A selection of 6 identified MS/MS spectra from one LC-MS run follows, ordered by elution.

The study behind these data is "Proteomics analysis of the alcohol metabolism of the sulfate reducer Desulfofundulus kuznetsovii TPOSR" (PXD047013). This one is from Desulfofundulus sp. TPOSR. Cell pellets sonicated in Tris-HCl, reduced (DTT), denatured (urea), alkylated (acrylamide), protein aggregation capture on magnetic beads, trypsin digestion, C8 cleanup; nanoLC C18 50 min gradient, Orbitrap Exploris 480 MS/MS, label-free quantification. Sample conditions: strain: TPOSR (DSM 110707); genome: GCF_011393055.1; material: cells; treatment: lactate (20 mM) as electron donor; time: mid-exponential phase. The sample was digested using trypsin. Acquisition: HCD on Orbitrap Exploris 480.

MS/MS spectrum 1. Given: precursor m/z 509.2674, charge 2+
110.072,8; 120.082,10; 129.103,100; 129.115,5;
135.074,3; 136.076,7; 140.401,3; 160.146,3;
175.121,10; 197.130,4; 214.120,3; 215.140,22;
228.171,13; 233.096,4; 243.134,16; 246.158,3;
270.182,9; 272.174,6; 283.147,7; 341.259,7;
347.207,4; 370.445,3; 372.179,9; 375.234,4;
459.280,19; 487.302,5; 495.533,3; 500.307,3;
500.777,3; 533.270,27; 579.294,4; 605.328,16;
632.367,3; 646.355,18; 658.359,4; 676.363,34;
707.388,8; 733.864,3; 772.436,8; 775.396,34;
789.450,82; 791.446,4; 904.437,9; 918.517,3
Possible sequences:
1. LEELGETAR, almost certain, 99%
Formula: C42H72N12O17; Mass error: +6.3 ppm; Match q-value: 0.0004; Stretches of unproven order: G5-E6
Matched peaks: 129.115 = immonium R, 175.121 = y1, 215.140 = a2, 243.134 = b2, 246.158 = y2, 347.207 = y3, 372.179 = b3, 533.270 = y5, 646.355 = y6, 775.396 = y7, 904.437 = y8

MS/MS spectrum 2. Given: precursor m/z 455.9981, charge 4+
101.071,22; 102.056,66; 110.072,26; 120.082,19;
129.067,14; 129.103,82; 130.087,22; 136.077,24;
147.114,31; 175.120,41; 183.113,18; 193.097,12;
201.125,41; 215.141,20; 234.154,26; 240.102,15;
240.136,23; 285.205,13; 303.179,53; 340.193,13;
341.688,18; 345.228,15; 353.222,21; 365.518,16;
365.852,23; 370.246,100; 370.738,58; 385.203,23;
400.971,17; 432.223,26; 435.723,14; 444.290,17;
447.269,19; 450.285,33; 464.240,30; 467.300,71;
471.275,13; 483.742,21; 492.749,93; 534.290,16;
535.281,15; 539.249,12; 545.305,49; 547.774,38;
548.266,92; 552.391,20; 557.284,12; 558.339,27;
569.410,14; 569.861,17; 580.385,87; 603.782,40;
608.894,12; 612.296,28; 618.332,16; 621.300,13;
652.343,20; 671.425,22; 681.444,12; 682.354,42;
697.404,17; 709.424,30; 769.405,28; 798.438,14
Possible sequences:
1. KGLAPLEQGGTSHLEQR, almost certain, 99%
Formula: C77H129N25O26; Mass error: +5.1 ppm; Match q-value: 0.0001; Stretches of unproven order: K1-A4
Matched peaks: 101.071 = immonium Q, 102.056 = immonium E, 110.072 = immonium H, 175.120 = y1, 234.154 = b5²⁺, 303.179 = y2, 341.688 = y5²⁺, 353.222 = b4-NH3, 370.246 = b4, 385.203 = y6²⁺, 432.223 = y3, 435.723 = y7²⁺, 464.240 = y8²⁺, 467.300 = b5, 483.742 = y9-H2O²⁺, 492.749 = y9²⁺, 545.305 = y4, 547.774 = y10-H2O²⁺, 548.266 = y10-NH3²⁺, 552.391 = a6, 580.385 = b6, 612.296 = y11-H2O²⁺, 621.300 = y11²⁺, 709.424 = b7, 769.405 = y6

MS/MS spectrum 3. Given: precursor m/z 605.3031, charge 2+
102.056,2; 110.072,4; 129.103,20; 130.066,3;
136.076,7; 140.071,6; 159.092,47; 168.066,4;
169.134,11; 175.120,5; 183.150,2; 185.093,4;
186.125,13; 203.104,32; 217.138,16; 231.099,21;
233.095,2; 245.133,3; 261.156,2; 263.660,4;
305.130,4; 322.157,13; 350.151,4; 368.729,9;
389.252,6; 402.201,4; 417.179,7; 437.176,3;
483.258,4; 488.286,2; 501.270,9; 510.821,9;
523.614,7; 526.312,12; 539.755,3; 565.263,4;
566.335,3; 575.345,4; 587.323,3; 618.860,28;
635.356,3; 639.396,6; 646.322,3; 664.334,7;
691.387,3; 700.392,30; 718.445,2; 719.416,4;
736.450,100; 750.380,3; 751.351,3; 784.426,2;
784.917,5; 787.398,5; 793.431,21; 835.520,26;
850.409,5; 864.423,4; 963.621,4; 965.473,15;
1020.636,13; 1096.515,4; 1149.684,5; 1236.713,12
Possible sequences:
1. IMTNDFNLNK, highly likely, 90%
Formula: C52H84N14O17S; Mass error: +4.7 ppm; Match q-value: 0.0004; Stretches of unproven order: N7-L8, N9-K10
Matched peaks: 129.103 = y1-H2O, 217.138 = a2, 245.133 = b2, 261.156 = y2, 488.286 = y4, 539.755 = y9-H2O²⁺, 635.356 = y5, 750.380 = y6, 864.423 = y7, 965.473 = y8, 1096.515 = y9
Likely co-fragmented peptide: TEWYSEGKVPLHTLR/3 at m/z 605.99, with 175.120 = y1, 231.099 = b2, 389.252 = y3, 417.179 = b3, 526.312 = y4, 639.396 = y5, 736.450 = y6, 835.520 = y7, 1020.636 = y9, 1149.684 = y10, 1236.713 = y11

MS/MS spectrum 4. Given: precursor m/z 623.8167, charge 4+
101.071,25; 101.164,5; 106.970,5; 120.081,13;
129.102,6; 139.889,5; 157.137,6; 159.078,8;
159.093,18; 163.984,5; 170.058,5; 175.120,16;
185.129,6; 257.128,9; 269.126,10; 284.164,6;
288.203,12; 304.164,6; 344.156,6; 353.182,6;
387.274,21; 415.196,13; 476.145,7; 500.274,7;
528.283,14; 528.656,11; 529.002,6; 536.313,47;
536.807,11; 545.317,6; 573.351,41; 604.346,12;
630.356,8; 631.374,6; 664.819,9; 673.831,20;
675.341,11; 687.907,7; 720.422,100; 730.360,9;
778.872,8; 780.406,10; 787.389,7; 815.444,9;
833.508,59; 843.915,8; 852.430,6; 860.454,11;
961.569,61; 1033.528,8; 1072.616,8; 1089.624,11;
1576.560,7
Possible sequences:
1. KYAQIWENIEDELGKEELER, highly likely, 90%
Formula: C110H170N28O38; Mass error: +5.9 ppm; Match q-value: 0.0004; Stretches of unproven order: K1-I5, W6-E7, E10-L13, G14-K15, E16-L18
Matched peaks: 101.071 = immonium Q, 159.093 = immonium W, 175.120 = y1, 304.164 = y2, 528.283 = y4-H2O, 604.346 = b5, 664.819 = y11-H2O²⁺, 673.831 = y11²⁺, 675.341 = y5, 730.360 = y12²⁺, 778.872 = y13-NH3²⁺, 787.389 = y13²⁺, 860.454 = y7, 1033.528 = b8
Likely co-fragmented peptide: ASQQLFWVLR/2 at m/z 624.35, with 159.078 = b2, 288.203 = y2, 387.274 = y3, 415.196 = b4, 573.351 = y4, 720.422 = y5, 833.508 = y6, 961.569 = y7, 1089.624 = y8

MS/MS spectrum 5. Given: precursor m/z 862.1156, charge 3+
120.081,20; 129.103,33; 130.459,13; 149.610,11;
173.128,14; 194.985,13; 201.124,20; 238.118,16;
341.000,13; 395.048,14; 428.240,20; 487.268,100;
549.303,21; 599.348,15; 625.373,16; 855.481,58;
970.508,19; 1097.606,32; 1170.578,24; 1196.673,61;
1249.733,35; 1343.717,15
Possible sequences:
1. SLVVNDREIAVFAEADPASIPWGK, highly likely, 90%
Formula: C117H182N30O36; Mass error: -3.2 ppm; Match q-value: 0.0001; Stretches of unproven order: S1-L2, V3-A10, E14-A15, P17-I20, P21-K24
Matched peaks: 120.081 = immonium F, 129.103 = y1-H2O, 173.128 = a2, 201.124 = b2, 428.240 = y8²⁺, 487.268 = y4, 549.303 = b10²⁺, 855.481 = y8, 970.508 = y9, 1097.606 = b10, 1170.578 = y11, 1196.673 = b11, 1343.717 = b12

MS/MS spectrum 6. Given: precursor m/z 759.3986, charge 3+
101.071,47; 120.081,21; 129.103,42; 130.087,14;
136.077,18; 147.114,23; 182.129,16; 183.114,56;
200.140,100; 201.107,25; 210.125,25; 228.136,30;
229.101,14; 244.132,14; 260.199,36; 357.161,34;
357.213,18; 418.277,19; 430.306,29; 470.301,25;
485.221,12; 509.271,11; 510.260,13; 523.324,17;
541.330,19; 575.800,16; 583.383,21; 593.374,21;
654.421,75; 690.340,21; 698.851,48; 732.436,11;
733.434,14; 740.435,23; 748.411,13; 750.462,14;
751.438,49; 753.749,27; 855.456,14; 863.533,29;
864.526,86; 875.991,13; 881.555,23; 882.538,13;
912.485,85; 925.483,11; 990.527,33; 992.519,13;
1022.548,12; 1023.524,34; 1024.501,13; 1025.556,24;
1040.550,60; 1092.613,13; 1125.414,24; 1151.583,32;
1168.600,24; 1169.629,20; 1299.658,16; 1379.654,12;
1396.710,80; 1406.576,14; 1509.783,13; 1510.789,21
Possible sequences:
1. (pyro)-QDALDKLLPMQQGDFYGILK, almost certain, 99%
Formula: C104H162N24O31S; Mass error: +8.0 ppm; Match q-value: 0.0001; Stretches of unproven order: Q1-D2, A3-D5, K6-L7, G17-I18
Matched peaks: 101.071 = immonium Q, 120.081 = immonium F, 129.103 = y1-H2O, 130.087 = y1-NH3, 136.077 = immonium Y, 147.114 = y1, 260.199 = y2, 357.161 = int(PMQ), 357.213 = int(LDK), 430.306 = y4, 470.301 = int(LDKL), 485.221 = int(PMQQ), 575.800 = y10-H2O²⁺, 593.374 = y5, 690.340 = y12-NH3²⁺, 698.851 = y12²⁺, 740.435 = y6, 855.456 = y7, 875.991 = y15²⁺, 912.485 = y8, 1022.548 = y9-H2O, 1023.524 = y9-NH3, 1025.556 = y18²⁺, 1040.550 = y9, 1151.583 = y10-NH3, 1168.600 = y10, 1299.658 = y11, 1379.654 = y12-NH3, 1396.710 = y12, 1509.783 = y13, 1510.789 = y13 13C